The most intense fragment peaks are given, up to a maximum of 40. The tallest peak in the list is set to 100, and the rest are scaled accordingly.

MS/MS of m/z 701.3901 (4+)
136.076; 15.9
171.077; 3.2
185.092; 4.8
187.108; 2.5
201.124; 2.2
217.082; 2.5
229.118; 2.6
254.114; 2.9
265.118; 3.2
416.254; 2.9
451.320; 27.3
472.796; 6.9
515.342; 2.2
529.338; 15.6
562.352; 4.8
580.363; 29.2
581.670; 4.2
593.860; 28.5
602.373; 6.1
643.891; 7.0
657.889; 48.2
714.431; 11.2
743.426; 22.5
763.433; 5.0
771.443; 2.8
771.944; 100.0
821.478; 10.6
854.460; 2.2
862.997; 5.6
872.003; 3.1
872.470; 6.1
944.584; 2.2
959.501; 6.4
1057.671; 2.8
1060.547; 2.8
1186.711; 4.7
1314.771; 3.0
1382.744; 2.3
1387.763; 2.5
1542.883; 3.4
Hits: {"(tmtpro)-RIQEIIEQLDVTTSEYEK(tmtpro)": "99%"}
Molecular formula: C111[13C]14H206N26[15N]4O41 | Precursor mass error: +0.2 ppm | Explained intensity: 90% | Bonds covered: 14 of 17 | From protein: 60 kDa heat shock protein, mitochondrial (HSPD1, P10809) | Measured neutral mass: 2801.531 Da
Peaks accounted for: y1 (451.320), y2 (580.363), y3 (743.426), y4 (872.470), y5 (959.501), y6 (1060.547), b4(2+) (416.254), b5 (944.584), b5(2+) (472.796), b6 (1057.671), b6(2+) (529.338), b7 (1186.711), b7(2+) (593.860), b8 (1314.771), b8(2+) (657.889), b9(2+) (714.431), b10 (1542.883), b10(2+) (771.944), b11(2+) (821.478), b12(2+) (872.003), y2-H2O (562.352), y4-H2O (854.460), b10-NH3(2+) (763.433), b12-H2O(2+) (862.997), internal-VT (201.124), internal-SE (217.082), internal-LD (229.118), immonium Y (136.076)

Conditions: The sample material stems from Homo sapiens. Conditions of this sample: strain: HEC-50B; material: cells; time: 12 days culture; extract: phosphopeptides (Fe-NTA enrichment); mixed conditions: wild type and MAPK14 knockout, 2D monolayer and 3D spheroid; fraction: 3. Proteins were subjected to digestion with trypsin. Fragmentation was carried out by HCD, with Orbitrap Exploris 480 as the instrument.